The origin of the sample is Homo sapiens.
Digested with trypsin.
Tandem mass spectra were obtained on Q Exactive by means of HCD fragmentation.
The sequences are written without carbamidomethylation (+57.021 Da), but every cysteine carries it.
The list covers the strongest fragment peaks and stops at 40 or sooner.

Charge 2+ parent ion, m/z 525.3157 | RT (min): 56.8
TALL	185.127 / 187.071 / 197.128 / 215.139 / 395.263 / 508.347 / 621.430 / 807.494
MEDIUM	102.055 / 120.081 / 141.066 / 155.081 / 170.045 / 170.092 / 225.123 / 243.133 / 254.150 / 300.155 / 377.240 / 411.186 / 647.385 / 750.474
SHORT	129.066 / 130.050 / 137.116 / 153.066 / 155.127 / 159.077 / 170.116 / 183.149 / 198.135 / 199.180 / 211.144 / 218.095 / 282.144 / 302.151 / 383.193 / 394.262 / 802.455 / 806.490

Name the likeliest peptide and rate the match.
ELGELIPLR[Label:13C(6)15N(4)]
Estimated probability: 99%

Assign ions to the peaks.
{"102.06": "a1", "159.08": "int. GE-CO", "183.15": "int. IP-CO", "185.13": "y1", "187.07": "int. GE", "211.14": "int. IP", "215.14": "a2", "225.12": "b2-H2O", "243.13": "b2", "282.14": "b3-H2O", "300.16": "b3", "395.26": "y3", "411.19": "b4-H2O", "508.35": "y4", "621.43": "y5", "750.47": "y6", "807.49": "y7"}

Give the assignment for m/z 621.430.
m/z 621.430, ion y5, the last 5 residues (LIPLR), charge 1+.

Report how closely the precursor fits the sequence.
Compared with the calculated m/z (525.3151), the error amounts to +1.2 ppm.

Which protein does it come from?
Nuclear mitotic apparatus protein 1 (NUMA1, Q14980), residues 1405 to 1413.

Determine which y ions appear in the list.
y1, y3, y4, y5, y6 and y7.